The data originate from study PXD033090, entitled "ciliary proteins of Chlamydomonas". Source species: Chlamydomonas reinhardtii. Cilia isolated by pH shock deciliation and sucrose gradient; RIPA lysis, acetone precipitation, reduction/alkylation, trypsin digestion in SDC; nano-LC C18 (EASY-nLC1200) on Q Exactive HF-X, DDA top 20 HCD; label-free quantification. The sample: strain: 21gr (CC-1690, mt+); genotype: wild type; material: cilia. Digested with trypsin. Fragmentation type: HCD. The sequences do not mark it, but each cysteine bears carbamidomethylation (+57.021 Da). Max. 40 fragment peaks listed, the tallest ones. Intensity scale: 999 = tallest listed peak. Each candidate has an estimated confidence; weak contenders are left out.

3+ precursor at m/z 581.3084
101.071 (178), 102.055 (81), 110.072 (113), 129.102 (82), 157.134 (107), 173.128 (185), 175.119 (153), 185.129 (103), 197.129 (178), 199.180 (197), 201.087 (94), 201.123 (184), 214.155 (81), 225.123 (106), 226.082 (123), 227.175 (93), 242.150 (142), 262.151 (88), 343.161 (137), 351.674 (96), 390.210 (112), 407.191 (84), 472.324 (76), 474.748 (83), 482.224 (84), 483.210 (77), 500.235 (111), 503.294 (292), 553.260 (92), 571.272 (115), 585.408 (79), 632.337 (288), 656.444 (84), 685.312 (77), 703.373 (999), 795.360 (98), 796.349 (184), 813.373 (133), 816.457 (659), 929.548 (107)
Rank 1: QLEEANQLIAELQSR, probability 99%
Formula: C73H124N22O27
Calculated monoisotopic mass: 1740.9006 Da
Precursor error: +1.6 ppm
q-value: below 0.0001
Protein: Flagellar associated protein 174 (CHLRE_02g105950v5, A8I439)
Position in protein: 68-82
Protein's organism: Chlamydomonas reinhardtii
Residues whose order the peaks leave open: Q1-L2
Peak assignments: 101.071 = a1, 102.055 = immonium E, 157.134 = int. IA-CO, 175.119 = y1, 185.129 = int. IA, 199.180 = int. LI-CO, 201.087 = int. EA, 214.155 = a2, 225.123 = b2-NH3, 227.175 = int. LI, 242.150 = b2, 262.151 = y2, 390.210 = y3, 482.224 = b4-H2O, 483.210 = b4-NH3, 500.235 = b4, 503.294 = y4, 553.260 = b5-H2O, 571.272 = b5, 632.337 = y5, 685.312 = b6, 703.373 = y6, 795.360 = b7-H2O, 796.349 = b7-NH3, 813.373 = b7, 816.457 = y7, 929.548 = y8